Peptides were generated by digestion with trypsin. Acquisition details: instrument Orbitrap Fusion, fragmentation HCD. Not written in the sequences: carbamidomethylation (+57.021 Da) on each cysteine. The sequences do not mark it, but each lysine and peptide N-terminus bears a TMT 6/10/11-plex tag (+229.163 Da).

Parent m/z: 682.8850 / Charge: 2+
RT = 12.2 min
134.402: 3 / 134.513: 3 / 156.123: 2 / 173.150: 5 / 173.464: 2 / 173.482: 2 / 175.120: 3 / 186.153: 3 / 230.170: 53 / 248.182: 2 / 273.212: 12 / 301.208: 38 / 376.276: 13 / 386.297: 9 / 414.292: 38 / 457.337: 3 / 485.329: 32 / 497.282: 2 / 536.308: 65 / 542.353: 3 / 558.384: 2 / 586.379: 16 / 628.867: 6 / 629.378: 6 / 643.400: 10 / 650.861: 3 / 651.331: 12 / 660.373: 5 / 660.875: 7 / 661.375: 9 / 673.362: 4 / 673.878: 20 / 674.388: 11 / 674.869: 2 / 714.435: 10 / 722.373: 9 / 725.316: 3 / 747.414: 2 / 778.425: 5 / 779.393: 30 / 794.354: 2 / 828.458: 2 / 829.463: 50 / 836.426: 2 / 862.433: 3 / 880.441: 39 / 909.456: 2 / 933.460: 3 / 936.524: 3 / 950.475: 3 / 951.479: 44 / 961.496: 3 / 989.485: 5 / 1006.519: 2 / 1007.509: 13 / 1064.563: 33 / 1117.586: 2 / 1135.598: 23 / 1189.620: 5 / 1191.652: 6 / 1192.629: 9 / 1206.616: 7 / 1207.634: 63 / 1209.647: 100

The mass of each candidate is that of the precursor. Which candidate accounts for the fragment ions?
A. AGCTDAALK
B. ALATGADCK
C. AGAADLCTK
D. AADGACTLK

Selected: B, ALATGADCK.

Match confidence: 99%
Peak identities: 230.17 cleaved tag, 273.21 a1+, 301.21 b1+, 376.28 y1+, 386.30 a2+, 414.29 b2+, 457.34 a3+, 485.33 b3+, 536.31 y2+, 558.38 a4+, 586.38 b4+, 643.40 b5+, 651.33 y3+, 673.88 precursor-H2O++, 714.44 b6+, 722.37 y4+, 779.39 y5+, 829.46 b7+, 862.43 y6-H2O+, 880.44 y6+, 933.46 y7-H2O+, 951.48 y7+, 961.50 a8+, 989.49 b8+, 1064.56 y8+